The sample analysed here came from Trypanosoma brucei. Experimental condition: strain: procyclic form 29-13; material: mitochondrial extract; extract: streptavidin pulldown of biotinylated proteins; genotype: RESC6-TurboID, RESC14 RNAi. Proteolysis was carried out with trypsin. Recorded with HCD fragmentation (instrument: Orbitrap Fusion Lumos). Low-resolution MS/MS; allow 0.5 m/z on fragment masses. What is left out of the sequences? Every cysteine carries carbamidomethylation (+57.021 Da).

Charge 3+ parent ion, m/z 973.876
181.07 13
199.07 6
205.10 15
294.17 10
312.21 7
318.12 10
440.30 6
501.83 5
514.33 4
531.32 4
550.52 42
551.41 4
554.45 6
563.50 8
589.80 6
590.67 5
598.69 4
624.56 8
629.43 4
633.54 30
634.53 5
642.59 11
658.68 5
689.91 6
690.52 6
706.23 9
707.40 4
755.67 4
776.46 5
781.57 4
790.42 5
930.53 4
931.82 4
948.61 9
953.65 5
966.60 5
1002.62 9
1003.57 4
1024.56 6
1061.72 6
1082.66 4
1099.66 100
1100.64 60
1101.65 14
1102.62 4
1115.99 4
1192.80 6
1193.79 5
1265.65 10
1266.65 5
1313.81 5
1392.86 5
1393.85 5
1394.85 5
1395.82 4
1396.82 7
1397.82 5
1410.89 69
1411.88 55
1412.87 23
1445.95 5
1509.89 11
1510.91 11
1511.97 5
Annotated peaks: 205.10 (b2), 318.12 (b3), 501.83 (y8^2+), 514.33 (b5), 550.52 (y9^2+), 563.50 (b11^2+), 629.43 (b6), 633.54 (b13-H2O^2+), 642.59 (b13^2+), 689.91 (b14-H2O^2+), 706.23 (y12^2+), 755.67 (b15^2+), 776.46 (y6), 948.61 (y17^2+), 953.65 (b9), 1002.62 (y8), 1003.57 (y8 iso1), 1024.56 (b10), 1099.66 (y9), 1100.64 (y9 iso1), 1265.65 (b13-H2O), 1313.81 (y11), 1392.86 (y12-H2O), 1393.85 (y12-NH3), 1394.85 (y12-NH3 iso1), 1396.82 (b14), 1397.82 (b14 iso1), 1410.89 (y12), 1411.88 (y12 iso1), 1509.89 (b15), 1510.91 (b15 iso1)
Candidate peptides:
  GM[Oxidation]LPVDKPVATASLLPTLPPELQNFVR (almost certain)
Modifications: oxidation on M2
Calculated monoisotopic mass: 2918.5940 Da
Backbone bonds with an ion: 14 of 26
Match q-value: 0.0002
Source protein: Uncharacterized protein (Tb10.389.1160, Q388Z1)
Order taken from the database: G1-M2, P4-V5, K7-V9, A12-S13, T17-L18, P20-E21, L22-R27